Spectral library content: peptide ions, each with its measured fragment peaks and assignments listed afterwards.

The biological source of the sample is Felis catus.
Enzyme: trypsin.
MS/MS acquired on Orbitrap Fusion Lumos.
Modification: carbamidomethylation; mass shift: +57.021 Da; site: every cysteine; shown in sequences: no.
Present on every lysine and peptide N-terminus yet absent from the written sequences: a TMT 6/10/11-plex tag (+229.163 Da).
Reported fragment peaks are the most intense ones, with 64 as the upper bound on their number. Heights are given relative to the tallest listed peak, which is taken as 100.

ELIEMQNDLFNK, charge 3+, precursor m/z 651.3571
(101.071, 9) <immonium Q>
(104.053, 10) <immonium M>
(110.071, 20)
(119.202, 6)
(119.304, 6)
(120.080, 41) <immonium F>
(133.043, 13)
(136.075, 19)
(147.012, 6)
(153.312, 6)
(159.091, 17)
(175.118, 10)
(185.164, 7)
(199.179, 7)
(201.123, 8)
(224.816, 8)
(225.232, 9)
(225.588, 8)
(226.081, 8)
(230.169, 65) <whole tag>
(248.180, 19)
(260.106, 10) <MQ internal>
(263.139, 12)
(286.043, 7)
(287.093, 7)
(293.651, 9)
(328.278, 9)
(335.397, 9)
(359.212, 10) <b1>
(365.830, 10)
(376.275, 62) <y1>
(424.214, 9)
(441.185, 9)
(444.300, 9) <a2>
(453.055, 8)
(472.296, 24) <b2>
(472.395, 10)
(475.344, 11)
(490.318, 49) <y2>
(530.352, 17)
(552.310, 26)
(572.362, 11)
(585.379, 38) <b3>
(637.385, 38) <y3>
(673.369, 10)
(709.124, 11)
(714.421, 100) <b4>
(734.372, 11)
(750.467, 17) <y4>
(845.461, 24) <b5>
(1195.708, 12)
(1202.598, 17) <b8>
(1599.776, 9)
P(correct): 99%

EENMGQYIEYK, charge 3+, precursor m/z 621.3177
(101.070, 8) <immonium Q>
(104.052, 9) <immonium M>
(110.071, 8)
(120.080, 12)
(136.075, 56) <immonium Y>
(175.118, 13)
(186.086, 11) <GQ internal>
(230.169, 55) <whole tag>
(249.159, 12)
(272.171, 7)
(359.210, 7) <b1>
(371.723, 19)
(372.224, 21)
(376.274, 60) <y1>
(393.231, 12)
(395.681, 7)
(398.226, 8)
(446.753, 9)
(447.254, 24)
(451.199, 8)
(457.740, 10)
(470.808, 12)
(471.310, 13)
(484.806, 13)
(506.315, 16)
(513.311, 7)
(523.342, 10)
(534.343, 8)
(539.336, 65) <y2>
(541.242, 8)
(549.359, 14)
(557.384, 56)
(584.293, 8)
(589.370, 15)
(602.296, 52) <b3>
(639.381, 15)
(643.358, 7)
(650.367, 15) <y3-H2O>
(660.898, 8)
(668.379, 86) <y3>
(674.899, 12)
(705.340, 8) <a4>
(714.395, 12)
(725.414, 13)
(733.335, 36) <b4>
(780.952, 8)
(781.462, 34) <y4>
(787.457, 14)
(790.356, 26) <b5>
(795.445, 21)
(796.447, 24)
(800.449, 12)
(807.381, 8)
(838.502, 10)
(851.985, 11)
(852.989, 32)
(853.494, 42)
(890.417, 18) <a6>
(892.495, 27)
(893.496, 30)
(918.414, 100) <b6>
(940.612, 8)
(968.605, 7)
(1081.477, 35) <b7>
P(correct): 99%